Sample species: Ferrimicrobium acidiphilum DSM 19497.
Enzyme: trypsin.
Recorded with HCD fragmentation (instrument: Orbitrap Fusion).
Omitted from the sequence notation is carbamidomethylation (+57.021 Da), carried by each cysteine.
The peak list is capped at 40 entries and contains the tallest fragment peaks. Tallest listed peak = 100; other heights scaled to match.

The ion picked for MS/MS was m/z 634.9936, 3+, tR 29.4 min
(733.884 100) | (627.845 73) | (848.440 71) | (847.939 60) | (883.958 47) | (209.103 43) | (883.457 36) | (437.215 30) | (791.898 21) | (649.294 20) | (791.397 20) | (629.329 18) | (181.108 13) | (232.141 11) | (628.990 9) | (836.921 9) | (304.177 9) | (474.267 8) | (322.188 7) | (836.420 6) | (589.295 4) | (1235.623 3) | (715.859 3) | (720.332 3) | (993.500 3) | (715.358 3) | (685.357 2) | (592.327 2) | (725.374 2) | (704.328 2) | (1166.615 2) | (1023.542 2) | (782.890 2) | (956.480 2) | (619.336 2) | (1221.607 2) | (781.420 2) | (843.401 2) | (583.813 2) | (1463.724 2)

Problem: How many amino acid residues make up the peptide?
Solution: The peptide is 17 residues long.

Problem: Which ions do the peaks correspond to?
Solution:
  232.141 y2 +GR
  474.267 y4 +LE
  589.295 y5 +D
  704.328 y6 +D
  592.327 y10++
  627.845 y11++ +A
  685.357 y12++ +D
  733.884 y13++ +P
  791.397 y14++ +D
  847.939 y15++ +L
  883.457 y16++ +A
  209.103 b2 +HA
  322.188 b3 +L
  437.215 b4 +D
  649.294 b6 +PD
  720.332 b7 +A
  715.358 b13++
  836.420 b15++ +LE
  843.401 y7-NH3
  956.480 y8-NH3
  1166.615 y10-NH3
  583.813 y10-NH3++
  619.336 y11-NH3++
  725.374 y13-NH3++
  782.890 y14-NH3++
  304.177 b3-H2O
  181.108 a2
  628.990 parent-H2O+++
  629.329 parent-H2O+++ 13C
  715.859 b13++ 13C
  791.898 y14++ 13C
  836.921 b15++ 13C
  848.440 y15++ 13C
  883.958 y16++ 13C

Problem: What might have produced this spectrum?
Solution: HALDPDAPIIRDDLEGR 99%

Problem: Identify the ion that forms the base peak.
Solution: m/z 733.884 represents y13++, namely the last 13 residues (PDAPIIRDDLEGR), charge 2+.